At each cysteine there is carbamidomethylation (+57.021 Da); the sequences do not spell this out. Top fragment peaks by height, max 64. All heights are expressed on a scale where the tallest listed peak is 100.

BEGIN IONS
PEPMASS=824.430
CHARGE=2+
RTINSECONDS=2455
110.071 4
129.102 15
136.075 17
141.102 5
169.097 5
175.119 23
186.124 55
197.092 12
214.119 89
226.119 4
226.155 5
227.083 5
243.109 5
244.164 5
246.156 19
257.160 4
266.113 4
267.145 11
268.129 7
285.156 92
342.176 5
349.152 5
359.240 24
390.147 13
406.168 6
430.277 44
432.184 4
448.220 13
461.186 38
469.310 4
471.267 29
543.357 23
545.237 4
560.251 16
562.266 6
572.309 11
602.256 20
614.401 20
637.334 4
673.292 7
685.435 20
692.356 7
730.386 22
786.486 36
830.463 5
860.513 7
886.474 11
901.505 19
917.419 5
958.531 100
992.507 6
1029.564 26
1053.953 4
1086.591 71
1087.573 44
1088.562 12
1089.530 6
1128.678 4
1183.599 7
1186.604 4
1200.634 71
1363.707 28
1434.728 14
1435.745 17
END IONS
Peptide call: NVAYNGAGDTAALALAR (confident)
Formula: C70H114N22O24 | Theoretical neutral mass: 1646.8376 Da | Bonds covered: 15 of 16 | Source protein: NLR family member X1 (NLRX1, Q86UT6) | Organism: Homo sapiens | Precursor neutral mass: 1646.845 Da
Peak annotations: y1+ at 175.12; y2+ at 246.16; y3+ at 359.24; y4+ at 430.28; y5+ at 543.36; y6+ at 614.40; y7+ at 685.44; y8+ at 786.49; y9+ at 901.51; y10+ at 958.53; y11+ at 1029.56; y12+ at 1086.59; y13+ at 1200.63; y14+ at 1363.71; y15+ at 1434.73; b2+ at 214.12; b3+ at 285.16; b4+ at 448.22; b5+ at 562.27; y13-NH3+ at 1183.60; b2-NH3+ at 197.09; b3-H2O+ at 267.15; b3-NH3+ at 268.13; b5-NH3+ at 545.24; b6-NH3+ at 602.26; b7-NH3+ at 673.29; a2+ at 186.12; a3+ at 257.16; internal-NGA at 243.11; internal-AYN at 349.15; Y immonium at 136.08

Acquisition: The specimen is from Homo sapiens. The peptide ions were fragmented by HCD.